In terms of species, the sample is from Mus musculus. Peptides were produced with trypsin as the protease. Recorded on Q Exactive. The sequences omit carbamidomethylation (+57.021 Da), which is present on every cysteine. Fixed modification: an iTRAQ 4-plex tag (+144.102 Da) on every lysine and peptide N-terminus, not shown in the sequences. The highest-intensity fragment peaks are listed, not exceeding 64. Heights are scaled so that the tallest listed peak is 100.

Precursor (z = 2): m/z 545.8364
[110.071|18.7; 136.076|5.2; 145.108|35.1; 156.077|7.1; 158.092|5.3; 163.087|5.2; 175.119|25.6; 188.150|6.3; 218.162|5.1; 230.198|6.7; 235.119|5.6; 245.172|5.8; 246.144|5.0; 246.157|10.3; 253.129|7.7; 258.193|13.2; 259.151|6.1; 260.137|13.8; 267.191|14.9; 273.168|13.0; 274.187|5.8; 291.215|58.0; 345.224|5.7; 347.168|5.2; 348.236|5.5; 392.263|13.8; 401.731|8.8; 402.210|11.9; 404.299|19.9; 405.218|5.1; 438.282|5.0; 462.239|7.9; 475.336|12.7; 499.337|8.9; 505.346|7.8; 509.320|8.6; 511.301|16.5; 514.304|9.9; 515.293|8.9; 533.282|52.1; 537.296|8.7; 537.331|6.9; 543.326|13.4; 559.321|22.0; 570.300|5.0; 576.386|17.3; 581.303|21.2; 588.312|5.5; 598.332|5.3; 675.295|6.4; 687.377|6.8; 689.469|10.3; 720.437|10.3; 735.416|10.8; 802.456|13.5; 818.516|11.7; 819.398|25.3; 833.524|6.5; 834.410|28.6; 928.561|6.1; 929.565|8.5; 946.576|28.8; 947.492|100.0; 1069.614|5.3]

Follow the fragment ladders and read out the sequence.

Precursor (2+) at m/z 545.8364: neutral mass 1089.658 Da.

From a start of water plus a proton (19.018), the y ions read from the C-terminal end:
y1 291.215: +272.197 = K(+144.10)
y2 404.299: +113.084 = L/I
y3 475.336: +71.037 = A
y4 576.386: +101.050 = T
y5 689.469: +113.083 = L/I
y6 818.516: +129.047 = E
Last y -> MH+ (whole peptide): 272.15 = Q with the terminal +144.10

b series, reading in from the N-terminus, initial value a proton (1.007):
b1 273.168: +272.161 = Q with the terminal +144.10
b2 402.210: +129.042 = E
b3 515.293: +113.083 = L/I
b5 687.377: +172.084 = a gap, perhaps A + T
Last b ion to whole peptide (MH+, less water): 385.28 = a gap, perhaps K(+144.10) + L/I

The match is the peptide QELTALK. Its calculated mass is 1089.664 Da. The ladders do not distinguish L from I.

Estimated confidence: 99%
Assigned peaks: 145.108 is cleaved tag, 245.172 is a1, 273.168 is b1, 274.187 is y1-17, 291.215 is y1, 402.210 is b2, 404.299 is y2, 475.336 is y3, 515.293 is b3, 537.331 is precursor-17(2+), 576.386 is y4, 598.332 is b4-18, 687.377 is b5, 689.469 is y5, 818.516 is y6